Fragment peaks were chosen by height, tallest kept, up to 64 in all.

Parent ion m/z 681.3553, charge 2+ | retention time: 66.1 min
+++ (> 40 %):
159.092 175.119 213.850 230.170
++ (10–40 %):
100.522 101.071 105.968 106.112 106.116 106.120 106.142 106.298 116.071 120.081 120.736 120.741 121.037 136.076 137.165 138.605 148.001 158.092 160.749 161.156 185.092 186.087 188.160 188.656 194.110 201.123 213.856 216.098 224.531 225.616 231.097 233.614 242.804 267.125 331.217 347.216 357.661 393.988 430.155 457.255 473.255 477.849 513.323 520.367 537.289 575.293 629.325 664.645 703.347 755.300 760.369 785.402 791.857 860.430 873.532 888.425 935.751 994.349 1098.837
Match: [+229.1629]-ENTEGQWIR - 95%
Modified residues: a TMT 6/10/11-plex tag on the N-terminus
Chemical formula: C56[13C]4H93N16[15N]O19
Share of listed intensity explained: 34%
Backbone bonds with an ion: 5 of 8
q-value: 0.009
Source protein: Protein SEC13 homolog (Sec13, Q9V3J4)
Protein positions: 290-298
Neutral mass: 1360.696 Da
Residues the ladder does not order: E1-N2, T3-E4, W7-I8
Assignments: 175.119 (y_1); 159.092 (imm W); 230.170 (intact tag); 457.255 (y_3-NH3); 703.347 (b_4); 331.217 (a_1); 760.369 (b_5); 158.092 (y_1-NH3); 860.430 (a_6); 473.255 (b_2); 888.425 (b_6); 101.071 (imm Q)

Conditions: The sample originates from Drosophila melanogaster. Proteins were proteolysed with trypsin. MS2 fragmentation method: HCD.